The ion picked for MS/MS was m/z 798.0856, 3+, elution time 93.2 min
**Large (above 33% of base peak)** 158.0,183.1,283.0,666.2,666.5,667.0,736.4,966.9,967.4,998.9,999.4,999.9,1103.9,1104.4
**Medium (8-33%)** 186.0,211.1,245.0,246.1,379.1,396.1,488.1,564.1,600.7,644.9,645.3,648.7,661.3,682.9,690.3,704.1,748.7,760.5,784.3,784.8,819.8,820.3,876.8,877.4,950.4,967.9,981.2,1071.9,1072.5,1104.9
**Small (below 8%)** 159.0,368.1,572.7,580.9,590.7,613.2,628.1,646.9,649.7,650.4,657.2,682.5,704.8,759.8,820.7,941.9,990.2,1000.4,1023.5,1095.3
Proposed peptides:
  NAPLPM(+15.99)NAAQVNRPTLAELEAR, 99%
Calculated mass: 2391.2329 Da
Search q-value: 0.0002
From protein: Glycine dehydrogenase (decarboxylating) (gcvP, Q0K5P3)
Protein positions: 2-23
Precursor neutral mass: 2391.235 Da
Fragment assignments: 246.1 = y2+, 488.1 = y4+, 999.4 = y9+, 748.7 = y13++, 784.8 = y14++, 820.3 = y15++, 876.8 = y16++, 950.4 = y17++, 998.9 = y18++, 666.5 = y18+++, 704.1 = y19+++, 1103.9 = y20++, 736.4 = y20+++, 186.0 = b2+, 283.0 = b3+, 396.1 = b4+, 379.1 = b4-NH3+, 158.0 = a2+, 368.1 = a4+

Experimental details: organism=Cupriavidus necator H16. Experimental condition: strain: H16 (ATCC 17699); material: cell pellet; medium: defined minimal medium DSM 55 modified. Protein cleavage by trypsin. Mass spectrometer used: Orbitrap Fusion Lumos. Fragments were measured at unit resolution, so match them within 0.5 m/z.